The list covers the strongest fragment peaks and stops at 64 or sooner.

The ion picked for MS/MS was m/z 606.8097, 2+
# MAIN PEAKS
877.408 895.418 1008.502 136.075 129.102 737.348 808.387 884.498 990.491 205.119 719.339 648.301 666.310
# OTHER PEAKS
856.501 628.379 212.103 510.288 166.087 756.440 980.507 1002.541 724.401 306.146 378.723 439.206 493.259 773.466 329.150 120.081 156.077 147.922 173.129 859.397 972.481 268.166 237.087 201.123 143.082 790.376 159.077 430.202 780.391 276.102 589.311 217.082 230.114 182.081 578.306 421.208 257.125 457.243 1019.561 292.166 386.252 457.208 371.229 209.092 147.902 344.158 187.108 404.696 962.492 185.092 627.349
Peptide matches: {"KYESGTAASLVS": 0.99}
PTMs: none | Chemical formula: C52H85N13O20 | Error: +1.2 ppm | Share of listed intensity explained: 59% | Backbone bonds with an ion: 7 of 11 | Organism: Caenorhabditis elegans | Measured neutral mass: 1211.605 Da | Order not fixed by the main ion series: K1-Y2, S4-T6, V11-S12
Fragment assignments: b9-H2O = 877.408 | b9 = 895.418 | b10 = 1008.502 | Y immonium = 136.075 | b7 = 737.348 | b8 = 808.387 | b10-H2O = 990.491 | y2 = 205.119 | b7-H2O = 719.339 | b6-H2O = 648.301 | b6 = 666.310 | int GTA-H2O = 212.103 | a10 = 980.507 | b9-H2O++ = 439.206 | int SL-CO = 173.129 | int SL = 201.123 | int AA = 143.082 | b8-H2O = 790.376 | int GT = 159.077 | a8 = 780.391 | int ES = 217.082 | int GTA = 230.114 | b3 = 421.208 | b2 = 292.166 | int ASLV = 371.229 | y2-H2O = 187.108 | b8++ = 404.696

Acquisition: Source species: Caenorhabditis elegans. Conditions of this sample: strain: syp-4::ha(ie29); gfp::cosa-1(meIs8); genotype: HA-tagged SYP-4, GFP-tagged COSA-1; material: meiotic nuclei from germline; time: young adult (48 hours after L1); medium: peptone-enriched nematode growth medium with E. coli OP50; treatment: bait: anti-HA antibody (SYP-4::HA); extract: anti-HA immunoprecipitation, in-gel digestion. Enzymatic digestion was performed using chymotrypsin.